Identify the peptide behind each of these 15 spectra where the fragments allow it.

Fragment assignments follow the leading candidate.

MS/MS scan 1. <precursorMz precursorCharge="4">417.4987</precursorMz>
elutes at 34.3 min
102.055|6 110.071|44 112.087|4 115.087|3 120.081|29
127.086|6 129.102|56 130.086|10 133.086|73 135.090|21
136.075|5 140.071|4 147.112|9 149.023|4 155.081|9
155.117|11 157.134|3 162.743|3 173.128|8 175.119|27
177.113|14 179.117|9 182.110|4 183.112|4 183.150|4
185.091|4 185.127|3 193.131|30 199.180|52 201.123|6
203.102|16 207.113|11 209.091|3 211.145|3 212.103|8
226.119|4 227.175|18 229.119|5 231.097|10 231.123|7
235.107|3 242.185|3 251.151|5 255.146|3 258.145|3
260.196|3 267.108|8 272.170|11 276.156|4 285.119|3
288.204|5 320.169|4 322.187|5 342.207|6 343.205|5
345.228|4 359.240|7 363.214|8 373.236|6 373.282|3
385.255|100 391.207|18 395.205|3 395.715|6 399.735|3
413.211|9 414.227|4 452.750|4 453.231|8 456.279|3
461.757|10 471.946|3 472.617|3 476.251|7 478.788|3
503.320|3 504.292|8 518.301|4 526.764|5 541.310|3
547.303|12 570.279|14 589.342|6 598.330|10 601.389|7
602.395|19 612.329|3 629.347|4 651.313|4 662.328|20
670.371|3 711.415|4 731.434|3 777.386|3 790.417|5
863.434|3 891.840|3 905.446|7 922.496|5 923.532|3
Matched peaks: 147.112 is y1 +K; 276.156 is y2 +E; 413.211 is y3 +H; 207.113 is y3++; 541.310 is y4 +K; 598.330 is y5 +G; 711.415 is y6 +L; 922.496 is y8 +PN; 461.757 is y8++; 518.301 is y9++ +L; 471.946 is y12+++ +HIK; 155.081 is b2 +[+26.0157]-AG; 391.207 is b4 +VH; 504.292 is b5 +I; 373.236 is b7++ +KL; 478.788 is b9++ +PN; 129.102 is y1-H2O; 130.086 is y1-NH3; 258.145 is y2-H2O; 395.205 is y3-H2O; 452.750 is y8-H2O++; 127.086 is a2; 363.214 is a4; 102.055 is immonium E; 110.071 is immonium H
Match: [+26.0157]-AGVHIKLPNLGKHEK
Assignment confidence: 85%
Modified residues: an acetaldehyde adduct on the N-terminus
Matched intensity: 26%
Observed mass: 1665.966 Da

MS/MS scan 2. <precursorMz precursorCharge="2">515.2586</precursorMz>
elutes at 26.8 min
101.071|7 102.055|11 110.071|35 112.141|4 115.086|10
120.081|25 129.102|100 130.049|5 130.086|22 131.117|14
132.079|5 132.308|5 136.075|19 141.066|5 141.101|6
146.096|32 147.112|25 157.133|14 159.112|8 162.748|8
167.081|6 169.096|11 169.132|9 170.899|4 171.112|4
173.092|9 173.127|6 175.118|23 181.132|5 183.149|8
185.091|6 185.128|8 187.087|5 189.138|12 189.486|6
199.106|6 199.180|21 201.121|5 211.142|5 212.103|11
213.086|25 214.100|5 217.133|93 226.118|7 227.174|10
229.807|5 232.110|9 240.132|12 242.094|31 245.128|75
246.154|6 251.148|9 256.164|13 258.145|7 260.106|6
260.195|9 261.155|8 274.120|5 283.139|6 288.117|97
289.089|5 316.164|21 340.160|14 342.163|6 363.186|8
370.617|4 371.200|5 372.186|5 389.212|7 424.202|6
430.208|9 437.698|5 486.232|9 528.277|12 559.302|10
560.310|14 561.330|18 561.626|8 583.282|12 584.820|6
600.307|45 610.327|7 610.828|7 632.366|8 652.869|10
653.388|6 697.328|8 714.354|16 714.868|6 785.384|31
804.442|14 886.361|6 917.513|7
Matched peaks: 147.112 is y1 +K; 261.155 is y2 +N; 389.212 is y3 +Q; 600.307 is y5 +PN; 714.354 is y6 +N; 785.384 is y7 +A; 245.128 is b2 +[+26.0157]-FA; 316.164 is b3 +A; 430.208 is b4 +N; 129.102 is y1-H2O; 130.086 is y1-NH3; 371.200 is y3-H2O; 372.186 is y3-NH3; 486.232 is y4-NH3; 583.282 is y5-NH3; 697.328 is y6-NH3; 146.096 is a1; 217.133 is a2; 283.139 is internal ANP; 340.160 is internal PNQ; 101.071 is immonium Q; 120.081 is immonium F
Match: [+26.0157]-FAANPNQNK
Assignment confidence: 90%
Modified residues: an acetaldehyde adduct on the N-terminus
Matched intensity: 43%
Observed mass: 1028.503 Da

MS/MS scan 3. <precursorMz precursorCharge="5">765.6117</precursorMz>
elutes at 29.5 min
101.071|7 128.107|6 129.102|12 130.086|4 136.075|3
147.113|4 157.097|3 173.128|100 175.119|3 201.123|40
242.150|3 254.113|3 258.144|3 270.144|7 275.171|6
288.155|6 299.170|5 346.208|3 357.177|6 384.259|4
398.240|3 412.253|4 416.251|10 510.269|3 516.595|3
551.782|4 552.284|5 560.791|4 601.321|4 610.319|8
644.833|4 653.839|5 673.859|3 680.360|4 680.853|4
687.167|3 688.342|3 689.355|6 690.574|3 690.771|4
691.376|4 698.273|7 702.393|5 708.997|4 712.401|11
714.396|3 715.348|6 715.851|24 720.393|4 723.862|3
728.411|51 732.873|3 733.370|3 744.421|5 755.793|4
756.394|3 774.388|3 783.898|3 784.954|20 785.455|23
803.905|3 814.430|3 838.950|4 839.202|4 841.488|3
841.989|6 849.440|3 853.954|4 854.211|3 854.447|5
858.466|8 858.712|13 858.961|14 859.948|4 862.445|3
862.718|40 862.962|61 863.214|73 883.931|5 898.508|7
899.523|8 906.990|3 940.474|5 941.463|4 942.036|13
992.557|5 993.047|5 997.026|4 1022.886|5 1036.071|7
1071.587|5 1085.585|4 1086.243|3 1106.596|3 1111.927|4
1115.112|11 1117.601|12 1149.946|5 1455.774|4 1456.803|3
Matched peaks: 147.113 is y1 +K; 416.251 is y4 +PAT; 712.401 is y8; 728.411 is y14++; 784.954 is y15++ +I; 841.488 is y16++ +I; 942.036 is y18++ +SN; 992.557 is y19++ +T; 1036.071 is y20++ +S; 1071.587 is y21++ +A; 1115.112 is y22++ +S; 1117.601 is y34+++; 1149.946 is y35+++ +P; 201.123 is b2 +TV; 288.155 is b3 +S; 129.102 is y1-H2O; 130.086 is y1-NH3; 398.240 is y4-H2O; 299.170 is y7-H2O++; 1106.596 is y22-NH3++; 270.144 is b3-H2O; 357.177 is b4-H2O; 173.128 is a2; 258.144 is internal VSA; 744.421 is internal PPRHQK; 101.071 is immonium Q; 785.455 is y15++ iso1; 841.989 is y16++ iso1
Match: TVSSPPTSPRPGSAATVSASTSNIIPPRHQKPAGAPATK selected as M+2
Assignment confidence: 90%
Modified residues: none
Elemental formula: C164H273N51O54
Matched intensity: 44%
Observed mass: 3823.022 Da (M+2 peak)

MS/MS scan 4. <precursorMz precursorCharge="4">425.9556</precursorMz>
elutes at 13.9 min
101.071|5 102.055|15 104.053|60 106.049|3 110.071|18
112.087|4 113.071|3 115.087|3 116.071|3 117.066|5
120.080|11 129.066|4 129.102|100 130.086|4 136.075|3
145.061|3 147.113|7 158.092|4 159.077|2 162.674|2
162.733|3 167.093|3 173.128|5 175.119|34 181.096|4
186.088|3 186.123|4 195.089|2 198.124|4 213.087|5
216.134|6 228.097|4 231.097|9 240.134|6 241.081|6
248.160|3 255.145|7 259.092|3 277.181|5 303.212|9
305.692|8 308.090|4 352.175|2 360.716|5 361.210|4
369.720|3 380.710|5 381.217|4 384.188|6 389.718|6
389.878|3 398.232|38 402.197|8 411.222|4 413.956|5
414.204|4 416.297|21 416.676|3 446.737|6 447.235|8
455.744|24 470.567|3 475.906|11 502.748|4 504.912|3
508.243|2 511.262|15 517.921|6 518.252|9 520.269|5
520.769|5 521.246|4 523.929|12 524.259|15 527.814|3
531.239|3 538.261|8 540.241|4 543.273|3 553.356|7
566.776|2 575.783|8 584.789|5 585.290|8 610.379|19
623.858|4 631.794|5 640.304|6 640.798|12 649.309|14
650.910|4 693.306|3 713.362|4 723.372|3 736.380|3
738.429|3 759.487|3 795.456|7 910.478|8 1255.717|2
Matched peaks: 175.119 is y1 +R; 303.212 is y2 +K; 416.297 is y3 +L; 553.356 is y4 +H; 277.181 is y4++; 610.379 is y5 +G; 305.692 is y5++; 738.429 is y6 +Q; 369.720 is y6++; 795.456 is y7 +G; 398.232 is y7++; 910.478 is y8 +N[+0.9840]; 455.744 is y8++; 520.269 is y9++ +E; 584.789 is y10++ +E; 649.309 is y11++ +E; 713.362 is y12++ +K; 475.906 is y12+++; 504.912 is y13+++ +S; 523.929 is y14+++ +G; 158.092 is y1-NH3; 361.210 is y6-NH3++; 389.718 is y7-NH3++; 447.235 is y8-NH3++; 511.262 is y9-H2O++; 575.783 is y10-H2O++; 640.304 is y11-H2O++; 640.798 is y11-NH3++; 117.066 is internal GS-CO; 145.061 is internal GS; 167.093 is internal GH-CO; 186.088 is internal GQ; 195.089 is internal GH; 198.124 is internal SK-H2O; 216.134 is internal SK; 231.097 is internal EE-CO; 241.081 is internal EE-H2O; 259.092 is internal EE; 402.197 is internal GSKE; 101.071 is immonium Q; 102.055 is immonium E; 104.053 is immonium M; 110.071 is immonium H; 112.087 is immonium R-NH3; 520.769 is y9++ iso1; 524.259 is y14+++ iso1
Match: MGSKEEEN[+0.9840]GQGHLKR
Assignment confidence: 99%
Modified residues: deamidation on N8
Elemental formula: C68H113N23O26S
Matched intensity: 59%
Observed mass: 1699.793 Da

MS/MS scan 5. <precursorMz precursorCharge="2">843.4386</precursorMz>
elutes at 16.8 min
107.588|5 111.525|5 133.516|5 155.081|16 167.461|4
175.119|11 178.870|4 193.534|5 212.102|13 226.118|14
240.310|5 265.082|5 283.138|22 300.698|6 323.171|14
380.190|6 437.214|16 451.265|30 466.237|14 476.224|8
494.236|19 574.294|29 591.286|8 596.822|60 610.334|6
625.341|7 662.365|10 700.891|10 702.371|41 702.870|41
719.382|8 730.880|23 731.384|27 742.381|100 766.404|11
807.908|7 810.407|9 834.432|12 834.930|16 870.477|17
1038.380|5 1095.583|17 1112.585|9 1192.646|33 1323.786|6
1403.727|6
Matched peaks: 175.119 is y1 +R; 574.294 is y5; 742.381 is y7 +PA; 870.477 is y8 +K; 1095.583 is y10 +PQ; 1192.646 is y11 +P; 596.822 is y11++; 625.341 is y12++ +G; 1403.727 is y14 +PG; 702.371 is y14++; 730.880 is y15++ +G; 766.404 is y16++ +A; 155.081 is b2 +[+26.0157]-AG; 226.118 is b3 +A; 283.138 is b4 +G; 380.190 is b5 +P; 437.214 is b6 +G; 494.236 is b7 +G; 591.286 is b8 +P; 1112.585 is b13; 476.224 is b7-H2O; 466.237 is a7; 834.432 is parent-H2O++; 834.930 is parent-NH3++; 212.102 is internal GPG; 323.171 is internal PPQ; 451.265 is internal PPQK; 702.870 is y14++ iso1; 731.384 is y15++ iso1
Match: [+26.0157]-AGAGPGGPPQKPAPSSQR
Assignment confidence: 80%
Observed mass: 1684.863 Da

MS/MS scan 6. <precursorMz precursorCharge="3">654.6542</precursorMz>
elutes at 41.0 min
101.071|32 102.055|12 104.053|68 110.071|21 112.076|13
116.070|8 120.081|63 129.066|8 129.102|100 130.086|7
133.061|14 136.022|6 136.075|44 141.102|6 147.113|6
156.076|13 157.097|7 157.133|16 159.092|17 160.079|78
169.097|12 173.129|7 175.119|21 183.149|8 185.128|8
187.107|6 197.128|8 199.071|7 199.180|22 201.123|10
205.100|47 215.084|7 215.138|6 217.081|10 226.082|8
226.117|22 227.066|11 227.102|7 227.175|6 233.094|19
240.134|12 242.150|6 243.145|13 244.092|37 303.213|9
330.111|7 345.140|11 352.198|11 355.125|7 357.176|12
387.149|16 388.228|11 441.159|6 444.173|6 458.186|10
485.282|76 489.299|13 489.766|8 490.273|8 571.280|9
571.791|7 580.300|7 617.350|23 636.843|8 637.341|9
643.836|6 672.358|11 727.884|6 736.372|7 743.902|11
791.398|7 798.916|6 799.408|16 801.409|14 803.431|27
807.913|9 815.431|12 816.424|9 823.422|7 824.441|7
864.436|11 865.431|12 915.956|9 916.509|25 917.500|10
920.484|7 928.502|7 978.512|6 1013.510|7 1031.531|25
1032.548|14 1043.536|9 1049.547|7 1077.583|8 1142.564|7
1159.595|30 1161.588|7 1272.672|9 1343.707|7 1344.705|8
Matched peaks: 147.113 is y1 +K; 303.213 is y2 +R; 489.299 is y3 +W; 617.350 is y4 +Q; 803.431 is y5 +W; 916.509 is y6 +L; 1031.531 is y7 +D; 1159.595 is y8 +Q; 580.300 is y8++; 1272.672 is y9 +I; 636.843 is y9++; 1343.707 is y10 +A; 672.358 is y10++; 743.902 is y11++ +E[+14.0157]; 807.913 is y12++ +Q; 865.431 is y13++ +D; 915.956 is y14++ +T; 233.094 is b2 +MT; 129.102 is y1-H2O; 130.086 is y1-NH3; 1013.510 is y7-H2O; 1142.564 is y8-NH3; 571.791 is y8-NH3++; 798.916 is y12-H2O++; 799.408 is y12-NH3++; 215.084 is b2-H2O; 330.111 is b3-H2O; 205.100 is a2; 345.140 is internal TDQ; 357.176 is internal IQD; 387.149 is internal DQE[+14.0157]; 458.186 is internal DQE[+14.0157]A; 101.071 is immonium Q; 104.053 is immonium M; 159.092 is immonium W; 637.341 is y9++ iso1; 1344.705 is y10 iso1
Match: MTDQE[+14.0157]AIQDLWQWRK
Assignment confidence: 90%
Modified residues: methylation on E5
Elemental formula: C87H132N24O26S
Matched intensity: 43%
Observed mass: 1960.941 Da

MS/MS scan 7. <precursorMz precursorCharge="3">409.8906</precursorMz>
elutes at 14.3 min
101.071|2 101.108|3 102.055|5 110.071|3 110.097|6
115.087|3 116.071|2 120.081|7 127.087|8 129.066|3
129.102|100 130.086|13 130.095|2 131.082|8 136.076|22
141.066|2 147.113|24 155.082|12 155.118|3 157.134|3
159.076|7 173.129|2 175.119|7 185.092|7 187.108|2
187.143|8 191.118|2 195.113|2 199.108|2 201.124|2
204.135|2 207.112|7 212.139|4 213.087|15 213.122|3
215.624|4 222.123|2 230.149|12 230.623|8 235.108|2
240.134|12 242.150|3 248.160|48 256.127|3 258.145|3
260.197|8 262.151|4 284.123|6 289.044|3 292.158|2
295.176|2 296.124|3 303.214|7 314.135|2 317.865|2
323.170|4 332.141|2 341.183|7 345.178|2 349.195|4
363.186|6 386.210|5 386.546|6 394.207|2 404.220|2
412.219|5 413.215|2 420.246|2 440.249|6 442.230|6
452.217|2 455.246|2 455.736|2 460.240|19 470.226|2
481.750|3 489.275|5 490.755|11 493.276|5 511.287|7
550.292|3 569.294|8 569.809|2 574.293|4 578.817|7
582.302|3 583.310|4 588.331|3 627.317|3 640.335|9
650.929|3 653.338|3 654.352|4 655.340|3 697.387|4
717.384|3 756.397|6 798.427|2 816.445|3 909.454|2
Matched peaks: 147.113 is y1 +K; 248.160 is y2 +T; 363.186 is y3 +D; 460.240 is y4 +P; 230.623 is y4++; 588.331 is y5 +K; 717.384 is y6 +E; 816.445 is y7 +V; 155.082 is b2 +[+26.0157]-AG; 284.123 is b3 +E; 412.219 is b4 +K; 511.287 is b5 +V; 640.335 is b6 +E; 490.755 is b9++ +KPD; 129.102 is y1-H2O; 130.086 is y1-NH3; 230.149 is y2-H2O; 116.071 is y2-NH3++; 345.178 is y3-H2O; 442.230 is y4-H2O; 798.427 is y7-H2O; 394.207 is b4-H2O; 493.276 is b5-H2O; 481.750 is b9-H2O++; 127.087 is a2; 256.127 is a3; 404.220 is parent-NH3+++; 296.124 is internal PDT-H2O; 314.135 is internal PDT; 341.183 is internal KPD; 470.226 is internal EKPD; 101.108 is immonium K; 102.055 is immonium E
Match: [+26.0157]-AGEKVEKPDTK
Assignment confidence: 80%
Observed mass: 1226.650 Da

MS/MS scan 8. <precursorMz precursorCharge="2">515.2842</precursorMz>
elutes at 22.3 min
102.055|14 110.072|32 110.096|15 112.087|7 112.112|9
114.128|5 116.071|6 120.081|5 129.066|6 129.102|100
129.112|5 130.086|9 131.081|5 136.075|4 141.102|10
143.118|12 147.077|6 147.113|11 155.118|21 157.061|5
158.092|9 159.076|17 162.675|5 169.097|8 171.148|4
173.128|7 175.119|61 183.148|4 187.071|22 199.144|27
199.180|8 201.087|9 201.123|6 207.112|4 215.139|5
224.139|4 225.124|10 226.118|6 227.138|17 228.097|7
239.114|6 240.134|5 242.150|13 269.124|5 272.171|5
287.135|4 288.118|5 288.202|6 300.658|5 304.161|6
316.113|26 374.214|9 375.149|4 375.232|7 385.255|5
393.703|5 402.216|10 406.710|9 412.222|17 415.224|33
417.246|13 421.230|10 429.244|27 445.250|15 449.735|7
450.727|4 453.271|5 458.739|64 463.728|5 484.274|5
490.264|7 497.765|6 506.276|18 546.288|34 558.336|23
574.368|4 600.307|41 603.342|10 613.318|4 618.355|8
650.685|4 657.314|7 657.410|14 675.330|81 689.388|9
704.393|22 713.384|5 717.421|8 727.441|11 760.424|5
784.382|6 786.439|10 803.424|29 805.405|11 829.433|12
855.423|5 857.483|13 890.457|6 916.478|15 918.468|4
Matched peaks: 175.119 is y1 +R; 304.161 is y2 +E; 417.246 is y3 +I; 546.288 is y4 +E; 675.330 is y5 +E; 803.424 is y6 +K; 402.216 is y6++; 890.457 is y7 +S; 227.138 is b2 +[+26.0157]-LS; 484.274 is b4 +KE; 613.318 is b5 +E; 158.092 is y1-NH3; 287.135 is y2-NH3; 657.314 is y5-H2O; 393.703 is y6-NH3++; 112.112 is a1; 199.144 is a2; 506.276 is parent-H2O++; 102.055 is immonium E; 112.087 is immonium R-NH3; 129.112 is immonium R
Match: [+26.0157]-LSKEEIER
Assignment confidence: 60%
Observed mass: 1028.554 Da

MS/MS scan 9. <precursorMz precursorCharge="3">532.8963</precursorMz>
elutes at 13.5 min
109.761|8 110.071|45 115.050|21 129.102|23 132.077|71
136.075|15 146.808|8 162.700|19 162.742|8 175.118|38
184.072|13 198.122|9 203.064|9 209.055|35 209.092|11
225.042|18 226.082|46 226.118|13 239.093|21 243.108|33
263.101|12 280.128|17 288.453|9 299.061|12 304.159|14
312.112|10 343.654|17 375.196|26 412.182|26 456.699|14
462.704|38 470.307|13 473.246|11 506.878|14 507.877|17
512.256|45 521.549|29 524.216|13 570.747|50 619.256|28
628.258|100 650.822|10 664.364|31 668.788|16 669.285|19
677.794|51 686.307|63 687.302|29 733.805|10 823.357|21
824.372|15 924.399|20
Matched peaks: 175.118 is y1 +R; 304.159 is y2 +E; 375.196 is y3 +A; 512.256 is y4 +H; 686.307 is y5 +C[+71.0371]; 343.654 is y5++; 823.357 is y6 +H; 412.182 is y6++; 924.399 is y7 +T; 462.704 is y7++; 570.747 is y9++ +SE; 628.258 is y10++ +D; 677.794 is y11++ +V; 243.108 is b2 +NQ; 619.256 is y10-H2O++; 668.788 is y11-H2O++; 226.082 is b2-NH3; 203.064 is internal DS; 312.112 is internal HC[+71.0371]; 110.071 is immonium H; 669.285 is y11-H2O++ iso1
Match: NQVDSETHC[+71.0371]HAER
Assignment confidence: 90%
Modified residues: propionamide on C9
Elemental formula: C62H97N23O25S
Matched intensity: 57%
Observed mass: 1595.667 Da

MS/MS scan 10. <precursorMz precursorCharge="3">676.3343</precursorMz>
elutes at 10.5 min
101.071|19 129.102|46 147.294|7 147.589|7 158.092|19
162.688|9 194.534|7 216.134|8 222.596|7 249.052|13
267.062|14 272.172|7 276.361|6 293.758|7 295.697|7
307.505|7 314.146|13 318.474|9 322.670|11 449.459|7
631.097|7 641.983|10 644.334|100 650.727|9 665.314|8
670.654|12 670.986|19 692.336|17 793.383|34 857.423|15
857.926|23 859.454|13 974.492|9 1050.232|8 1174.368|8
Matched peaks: 272.172 is y2 +PR; 644.334 is y6; 322.670 is y6++; 859.454 is y8 +SK; 974.492 is y9 +D; 793.383 is y15++; 857.423 is y16++ +K; 314.146 is b3 +NAQ; 692.336 is b13++; 158.092 is a2; 670.654 is parent-NH3+++; 216.134 is internal KS; 101.071 is immonium Q; 670.986 is parent-NH3+++ iso1; 857.926 is y16++ iso1
Match: NAQKSN[-17.0265]QNGKDSKPSSTPR
Assignment confidence: 15%
Alternative assignments: NAQKSNQN[-17.0265]GKDSKPSSTPR - 15%; NAQKSNQ[-17.0265]NGKDSKPSSTPR - 5%
Too few site-determining ions to place the modification firmly.
Observed mass: 2025.981 Da

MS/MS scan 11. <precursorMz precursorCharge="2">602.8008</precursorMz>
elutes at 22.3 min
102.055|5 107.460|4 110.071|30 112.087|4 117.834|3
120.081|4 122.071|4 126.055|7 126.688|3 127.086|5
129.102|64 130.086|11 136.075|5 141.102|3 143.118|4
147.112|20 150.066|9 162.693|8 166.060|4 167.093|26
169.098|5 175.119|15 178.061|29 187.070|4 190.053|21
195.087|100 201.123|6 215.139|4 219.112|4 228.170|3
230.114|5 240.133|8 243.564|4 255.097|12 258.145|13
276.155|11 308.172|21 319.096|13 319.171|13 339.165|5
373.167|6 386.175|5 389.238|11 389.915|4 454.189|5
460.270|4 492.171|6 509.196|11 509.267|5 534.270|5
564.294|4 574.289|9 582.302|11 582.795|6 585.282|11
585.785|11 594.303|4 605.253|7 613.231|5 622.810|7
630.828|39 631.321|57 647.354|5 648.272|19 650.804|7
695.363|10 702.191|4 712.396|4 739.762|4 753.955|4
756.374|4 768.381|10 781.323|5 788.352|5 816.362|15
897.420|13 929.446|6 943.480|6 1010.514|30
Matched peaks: 147.112 is y1 +K; 276.155 is y2 +E; 389.238 is y3 +L; 768.381 is y7; 897.420 is y8 +E; 1010.514 is y9 +L; 574.289 is y10++ +H; 195.087 is b2 +GH; 308.172 is b3 +L; 648.272 is b6 +EN[-17.0265]N; 373.167 is b7++ +P; 816.362 is b8 +A; 929.446 is b9 +L; 129.102 is y1-H2O; 130.086 is y1-NH3; 258.145 is y2-H2O; 167.093 is a2; 454.189 is internal LEN[-17.0265]N; 102.055 is immonium E; 110.071 is immonium H
Match: GHLEN[-17.0265]NPALEK
Assignment confidence: 35%
Alternative assignments: GHLENN[-17.0265]PALEK - 35%
Too few site-determining ions to place the modification firmly.
Observed mass: 1203.587 Da

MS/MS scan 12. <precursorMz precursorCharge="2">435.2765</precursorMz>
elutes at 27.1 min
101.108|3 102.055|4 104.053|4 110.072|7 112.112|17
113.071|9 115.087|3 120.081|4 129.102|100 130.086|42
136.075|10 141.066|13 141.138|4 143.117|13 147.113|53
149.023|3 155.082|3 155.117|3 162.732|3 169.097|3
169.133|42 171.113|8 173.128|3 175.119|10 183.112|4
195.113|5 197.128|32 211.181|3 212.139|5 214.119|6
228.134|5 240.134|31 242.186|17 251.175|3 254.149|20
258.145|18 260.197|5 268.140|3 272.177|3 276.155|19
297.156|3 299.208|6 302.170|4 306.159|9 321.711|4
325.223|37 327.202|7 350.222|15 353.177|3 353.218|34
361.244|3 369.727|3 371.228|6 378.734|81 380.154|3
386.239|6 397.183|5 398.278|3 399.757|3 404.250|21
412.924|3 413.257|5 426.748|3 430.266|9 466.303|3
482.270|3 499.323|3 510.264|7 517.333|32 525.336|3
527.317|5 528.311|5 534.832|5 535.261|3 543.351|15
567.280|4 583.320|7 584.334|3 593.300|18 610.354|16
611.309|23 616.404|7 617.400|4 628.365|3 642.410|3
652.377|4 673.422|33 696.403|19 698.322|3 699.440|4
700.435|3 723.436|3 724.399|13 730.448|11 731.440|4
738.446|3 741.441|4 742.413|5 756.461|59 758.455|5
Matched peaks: no assignments
Match: none found
Observed mass: 868.538 Da

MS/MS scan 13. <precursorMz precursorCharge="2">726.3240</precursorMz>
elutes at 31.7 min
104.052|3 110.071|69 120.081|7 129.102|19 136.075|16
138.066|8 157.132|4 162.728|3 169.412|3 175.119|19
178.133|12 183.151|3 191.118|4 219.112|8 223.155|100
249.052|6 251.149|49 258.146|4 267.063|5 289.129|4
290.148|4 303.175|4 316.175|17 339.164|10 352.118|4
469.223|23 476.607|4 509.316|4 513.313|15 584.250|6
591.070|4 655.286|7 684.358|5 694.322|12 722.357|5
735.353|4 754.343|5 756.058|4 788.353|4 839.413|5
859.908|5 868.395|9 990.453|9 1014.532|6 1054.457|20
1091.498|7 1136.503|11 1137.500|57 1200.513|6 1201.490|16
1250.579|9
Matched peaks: 175.119 is y1 +R; 469.223 is y3 +YM; 655.286 is y5 +AD; 754.343 is y6 +V; 1054.457 is y9 +GQ[+0.9840]N; 1201.490 is y10 +M[+15.9949]; 251.149 is b2 +HI; 584.250 is b5 +M[+15.9949]GQ[+0.9840]; 868.395 is b8 +NVA; 289.129 is y2-NH3; 1137.500 is y10-CH4SO; 1250.579 is y11-CH4SO; 223.155 is a2; 694.322 is parent-CH4SO++; 104.052 is immonium M; 110.071 is immonium H; 136.075 is immonium Y
Match: HIM[+15.9949]GQ[+0.9840]NVADYMR
Assignment confidence: 55%
Alternative assignments: HIM[+15.9949]GQN[+0.9840]VADYMR - 45%
Too few site-determining ions to place the modification firmly.
Observed mass: 1450.633 Da

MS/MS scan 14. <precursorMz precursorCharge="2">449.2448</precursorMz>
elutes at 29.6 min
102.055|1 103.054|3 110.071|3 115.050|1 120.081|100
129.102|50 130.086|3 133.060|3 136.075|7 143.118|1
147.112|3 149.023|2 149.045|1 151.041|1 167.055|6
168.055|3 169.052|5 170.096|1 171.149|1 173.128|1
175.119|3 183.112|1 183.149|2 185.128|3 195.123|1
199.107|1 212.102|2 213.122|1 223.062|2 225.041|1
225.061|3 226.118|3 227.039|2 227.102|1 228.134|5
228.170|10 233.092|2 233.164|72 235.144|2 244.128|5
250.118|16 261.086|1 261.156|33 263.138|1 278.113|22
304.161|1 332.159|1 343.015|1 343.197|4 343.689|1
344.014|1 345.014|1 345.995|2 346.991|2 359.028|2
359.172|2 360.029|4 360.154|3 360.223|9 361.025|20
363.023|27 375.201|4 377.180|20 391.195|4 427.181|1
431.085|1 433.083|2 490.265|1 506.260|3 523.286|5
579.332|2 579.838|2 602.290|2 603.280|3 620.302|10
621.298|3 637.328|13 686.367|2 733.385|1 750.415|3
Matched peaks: 133.060 is y1 +N; 360.223 is y3 +VK; 523.286 is y4 +Y; 750.415 is y6 +IN; 261.156 is b2 +FI; 375.201 is b3 +N; 637.328 is b5 +YV; 115.050 is y1-H2O; 244.128 is y2-NH3; 343.197 is y3-NH3; 506.260 is y4-NH3; 733.385 is y6-NH3; 620.302 is b5-NH3; 233.164 is a2; 228.134 is internal IN; 228.170 is internal VK; 235.144 is internal YV-CO; 250.118 is internal NY-CO; 263.138 is internal YV; 278.113 is internal NY; 377.180 is internal NYV; 391.195 is internal INY; 490.265 is internal INYV; 120.081 is immonium F; 136.075 is immonium Y
Match: FINYVKN
Assignment confidence: 99%
Modified residues: none
Elemental formula: C43H64N10O11
Matched intensity: 64%
Observed mass: 896.475 Da
Cleavage: one end was not made by the enzyme

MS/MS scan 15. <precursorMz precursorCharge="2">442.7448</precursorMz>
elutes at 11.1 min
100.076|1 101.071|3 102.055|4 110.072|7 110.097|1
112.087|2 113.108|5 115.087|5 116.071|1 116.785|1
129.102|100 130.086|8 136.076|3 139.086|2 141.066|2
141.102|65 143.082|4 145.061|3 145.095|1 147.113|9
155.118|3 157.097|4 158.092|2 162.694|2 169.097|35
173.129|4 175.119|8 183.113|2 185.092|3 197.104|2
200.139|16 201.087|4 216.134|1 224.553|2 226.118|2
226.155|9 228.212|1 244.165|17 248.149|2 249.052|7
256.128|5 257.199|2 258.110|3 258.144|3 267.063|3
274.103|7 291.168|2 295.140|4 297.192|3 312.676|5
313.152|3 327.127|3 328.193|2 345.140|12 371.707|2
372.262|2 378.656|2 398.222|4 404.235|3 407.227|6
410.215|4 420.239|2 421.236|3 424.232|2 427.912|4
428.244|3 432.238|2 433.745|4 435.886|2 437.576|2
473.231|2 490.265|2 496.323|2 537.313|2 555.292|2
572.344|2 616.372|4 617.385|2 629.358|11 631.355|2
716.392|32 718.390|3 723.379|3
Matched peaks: 147.113 is y1 +K; 244.165 is y2 +P; 372.262 is y3 +K; 572.344 is y5 +EA; 629.358 is y6 +G; 716.392 is y7 +S; 169.097 is b2 +[+26.0157]-AA; 256.128 is b3 +S; 313.152 is b4 +G; 129.102 is y1-H2O; 130.086 is y1-NH3; 226.155 is y2-H2O; 295.140 is b4-H2O; 141.102 is a2; 433.745 is parent-H2O++; 258.110 is internal GEA; 274.103 is internal SGE; 297.192 is internal AKP; 345.140 is internal ASGE; 102.055 is immonium E
Match: [+26.0157]-AASGEAKPK
Assignment confidence: 60%
Observed mass: 883.475 Da

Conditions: Origin (species): Homo sapiens. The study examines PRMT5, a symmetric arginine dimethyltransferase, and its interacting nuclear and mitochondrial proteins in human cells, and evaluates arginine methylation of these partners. Digestion of the proteins employed trypsin. Spectra from Orbitrap Exploris 240, fragmentation method HCD.